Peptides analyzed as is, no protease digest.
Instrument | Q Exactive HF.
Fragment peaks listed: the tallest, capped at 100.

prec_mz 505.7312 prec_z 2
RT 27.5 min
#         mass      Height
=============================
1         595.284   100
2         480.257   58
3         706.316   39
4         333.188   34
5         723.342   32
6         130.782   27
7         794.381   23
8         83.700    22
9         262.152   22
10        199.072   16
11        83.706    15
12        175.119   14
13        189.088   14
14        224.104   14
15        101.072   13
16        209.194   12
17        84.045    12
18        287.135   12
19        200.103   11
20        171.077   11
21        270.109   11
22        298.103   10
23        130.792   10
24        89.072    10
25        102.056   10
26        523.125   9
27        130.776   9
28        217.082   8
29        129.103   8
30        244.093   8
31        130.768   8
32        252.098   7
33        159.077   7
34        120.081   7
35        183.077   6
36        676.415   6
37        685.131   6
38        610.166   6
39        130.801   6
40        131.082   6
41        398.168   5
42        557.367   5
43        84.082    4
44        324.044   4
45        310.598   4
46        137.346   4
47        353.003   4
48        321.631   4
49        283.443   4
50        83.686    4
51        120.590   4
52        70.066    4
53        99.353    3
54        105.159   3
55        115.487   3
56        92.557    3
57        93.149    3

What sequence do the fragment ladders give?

The precursor has m/z 505.7312 and charge 2+, which gives a neutral mass of 1009.448 Da.

y series, C-terminal end first, starting from the mass of water plus a proton (19.018):
y1 175.119: +156.101 = R
y2 262.152: +87.033 = S
y3 333.188: +71.036 = A
y4 480.257: +147.069 = F
y5 595.284: +115.027 = D
y6 723.342: +128.058 = Q
y7 794.381: +71.039 = A
Subtracting the last y ion from MH+: 216.07 = tentatively C + L/I, or D + T, or E + S, order unknown

Combined: (216.07 Da)AQDFASR. These steps give only the mass of each gap.

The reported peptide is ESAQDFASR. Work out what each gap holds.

216.07 Da is ES, whose residues add up to 216.075.
The peptide's calculated mass is 1009.446 Da.

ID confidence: 99%
Matched peaks: 595.28 y5, 480.26 y4, 706.32 y6-17, 333.19 y3, 723.34 y6, 794.38 y7, 262.15 y2, 199.07 b2-18, 175.12 y1, 189.09 a2, 101.07 imm. Q, 84.05 imm. E-18, 287.14 internal SAQ, 200.10 internal AQ, 270.11 b3-18, 102.06 a1, 217.08 b2, 244.09 internal QD, 159.08 internal SA, 120.08 imm. F, 131.08 internal SA-28, 398.17 b4-18